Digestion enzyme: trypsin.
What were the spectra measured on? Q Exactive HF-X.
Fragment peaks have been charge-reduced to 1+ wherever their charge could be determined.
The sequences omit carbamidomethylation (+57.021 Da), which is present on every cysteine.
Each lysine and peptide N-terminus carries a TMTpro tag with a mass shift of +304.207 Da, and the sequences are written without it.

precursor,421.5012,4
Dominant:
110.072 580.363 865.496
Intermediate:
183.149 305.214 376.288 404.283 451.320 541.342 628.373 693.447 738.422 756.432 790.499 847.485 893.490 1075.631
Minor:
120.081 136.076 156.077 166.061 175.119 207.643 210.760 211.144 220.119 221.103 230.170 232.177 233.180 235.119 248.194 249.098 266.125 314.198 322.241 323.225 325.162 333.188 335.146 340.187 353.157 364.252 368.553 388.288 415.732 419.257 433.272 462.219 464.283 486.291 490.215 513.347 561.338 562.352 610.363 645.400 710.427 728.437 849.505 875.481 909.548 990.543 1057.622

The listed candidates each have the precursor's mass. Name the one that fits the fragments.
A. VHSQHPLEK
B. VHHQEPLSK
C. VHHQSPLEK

A, that is, VHSQHPLEK. Matched b and y ion counts: 11 for A, 3 for B and 9 for C.

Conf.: 99%
Identified fragments:
mz,ion
110.072,imm H
183.149,internal-PL-CO
211.144,internal-PL
235.119,internal-HP
266.125,internal-QH
305.214,intact tag
335.146,internal-HSQ-H2O
340.187,internal-PLE
353.157,internal-HSQ
376.288,a1
404.283,b1
451.320,y1
464.283,y5++
490.215,internal-HSQH
513.347,a2
541.342,b2
562.352,y2-H2O
580.363,y2
610.363,b3-H2O
628.373,b3
693.447,y3
728.437,a4
738.422,b4-H2O
756.432,b4
790.499,y4
865.496,a5
875.481,b5-H2O
893.490,b5
909.548,y5-H2O
990.543,b6